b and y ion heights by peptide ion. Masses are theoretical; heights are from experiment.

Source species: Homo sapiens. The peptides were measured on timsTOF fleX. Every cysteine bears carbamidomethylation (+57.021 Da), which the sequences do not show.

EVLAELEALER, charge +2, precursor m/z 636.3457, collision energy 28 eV
1043.573 (int. 999) (y9)
930.489 (int. 480) (y8)
859.452 (int. 110) (y7)
730.409 (int. 350) (y6)
617.325 (int. 579) (y5)
542.282 (int. 779) (b5)
488.283 (int. 849) (y4)
417.246 (int. 739) (y3)
342.202 (int. 599) (b3)

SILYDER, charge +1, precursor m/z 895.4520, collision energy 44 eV
695.336 (int. 575) (y5)
592.298 (int. 739) (b5)
582.252 (int. 301) (y4)
477.271 (int. 999) (b4)
419.188 (int. 999) (y3)
304.162 (int. 342) (y2)

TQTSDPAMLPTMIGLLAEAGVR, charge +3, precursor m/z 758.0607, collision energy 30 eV
1444.681 (int. 106) (b14)
1327.740 (int. 134) (y13)
1274.576 (int. 331) (b12)
1230.688 (int. 285) (y12)
1143.535 (int. 221) (b11)
998.599 (int. 566) (y10)
971.510 (int. 313) (y19++)
945.435 (int. 180) (b9)
885.515 (int. 999) (y9)
870.481 (int. 276) (y17++)
832.351 (int. 262) (b8)
828.494 (int. 299) (y8)
720.916 (int. 419) (y14++)
715.410 (int. 493) (y7)
701.310 (int. 253) (b7)
664.374 (int. 672) (y13++)
630.273 (int. 488) (b6)
602.326 (int. 396) (y6)
533.220 (int. 405) (b5)
531.289 (int. 387) (y5)
499.803 (int. 212) (y10++)
414.751 (int. 488) (y8++)
331.209 (int. 387) (y3)

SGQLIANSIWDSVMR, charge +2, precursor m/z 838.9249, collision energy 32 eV
1291.646 (int. 285) (y11)
1178.562 (int. 999) (y10)
1107.525 (int. 437) (y9)
1070.563 (int. 185) (b10)
993.482 (int. 537) (y8)
906.450 (int. 344) (y7)
884.484 (int. 714) (b9)
793.366 (int. 378) (y6)
771.400 (int. 437) (b8)
684.367 (int. 193) (b7)
607.287 (int. 798) (y5)
570.325 (int. 588) (b6)
499.287 (int. 806) (b5)
492.260 (int. 201) (y4)
386.203 (int. 537) (b4)

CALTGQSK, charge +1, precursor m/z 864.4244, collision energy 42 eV
631.287 (int. 999) (b6)
520.273 (int. 862) (y5)
503.228 (int. 848) (b5)
446.207 (int. 260) (b4)
419.225 (int. 616) (y4)

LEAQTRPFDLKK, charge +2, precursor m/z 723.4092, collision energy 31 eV
1299.706 (int. 999) (b11)
1203.684 (int. 371) (y10)
1171.611 (int. 819) (b10)
1058.526 (int. 243) (b9)
1004.589 (int. 141) (y8)
699.378 (int. 794) (b6)

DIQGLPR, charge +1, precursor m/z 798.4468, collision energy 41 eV
683.420 (int. 424) (y6)
624.335 (int. 136) (b6)
570.336 (int. 394) (y5)
527.282 (int. 530) (b5)
414.198 (int. 159) (b4)
357.177 (int. 598) (b3)
272.172 (int. 999) (y2)

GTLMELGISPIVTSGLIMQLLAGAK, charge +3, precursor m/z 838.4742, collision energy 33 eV
1302.745 (int. 140) (y13)
1211.670 (int. 70) (b12)
1114.665 (int. 265) (y11)
1057.644 (int. 242) (y10)
1056.111 (int. 437) (y21++)
991.590 (int. 944) (y20++)
944.560 (int. 515) (y9)
935.048 (int. 320) (y19++)
906.537 (int. 562) (y18++)
902.465 (int. 445) (b9)
849.995 (int. 367) (y17++)
831.476 (int. 804) (y8)
815.433 (int. 546) (b8)
806.479 (int. 726) (y16++)
702.349 (int. 359) (b7)
700.435 (int. 999) (y7)
645.328 (int. 679) (b6)
572.377 (int. 983) (y6)
532.244 (int. 593) (b5)
459.293 (int. 780) (y5)
346.208 (int. 546) (y4)
275.171 (int. 671) (y3)